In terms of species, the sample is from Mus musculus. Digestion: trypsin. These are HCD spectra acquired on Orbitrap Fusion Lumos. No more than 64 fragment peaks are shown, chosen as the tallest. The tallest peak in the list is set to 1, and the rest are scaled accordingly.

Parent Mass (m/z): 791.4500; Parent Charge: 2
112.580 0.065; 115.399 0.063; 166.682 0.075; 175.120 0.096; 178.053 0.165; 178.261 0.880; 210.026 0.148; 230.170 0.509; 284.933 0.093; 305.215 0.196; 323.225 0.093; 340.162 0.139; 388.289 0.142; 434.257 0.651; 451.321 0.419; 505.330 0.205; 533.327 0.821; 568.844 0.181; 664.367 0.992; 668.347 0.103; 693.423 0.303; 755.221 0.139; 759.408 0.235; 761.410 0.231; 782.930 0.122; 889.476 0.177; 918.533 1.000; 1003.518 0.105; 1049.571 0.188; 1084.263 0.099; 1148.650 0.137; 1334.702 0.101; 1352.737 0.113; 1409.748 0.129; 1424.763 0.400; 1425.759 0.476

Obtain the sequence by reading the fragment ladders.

A neutral mass of 1580.885 Da follows from the precursor at m/z 791.4500 with charge 2+.

y ions: C-terminus first, starting mass water plus a proton (19.018):
y1 451.321: +432.303 = K(+304.21)
y3 693.423: +242.102 = possibly N + Q
y5 918.533: +225.110 = possibly P + Q
y6 1049.571: +131.038 = M
y7 1148.650: +99.079 = V
Last y ion to whole peptide (MH+): 433.24 = E with the terminal +304.21

b ladder, read from the N-terminal end, beginning with a proton (1.007):
b1 434.257: +433.250 = E with the terminal +304.21
b2 533.327: +99.070 = V
b3 664.367: +131.040 = M
b4 761.410: +97.043 = P
b5 889.476: +128.066 = Q
b6 1003.518: +114.042 = N
Delta (MH+ - H2O - last b): 560.36 = possibly K(+304.21) + Q

From b 1003.518, y 451.321 and the neutral mass: 128.06 = Q

The matching peptide is (tmtpro)-EVMPQNQK(tmtpro); 1580.884 Da is its calculated mass.

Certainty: secure
Marked peaks:
305.215,intact tag
340.162,PQN internal
434.257,b1+
451.321,y1+
505.330,a2+
533.327,b2+
664.367,b3+
693.423,y3+
761.410,b4+
782.930,precursor-NH3++
889.476,b5+
918.533,y5+
1003.518,b6+
1049.571,y6+
1148.650,y7+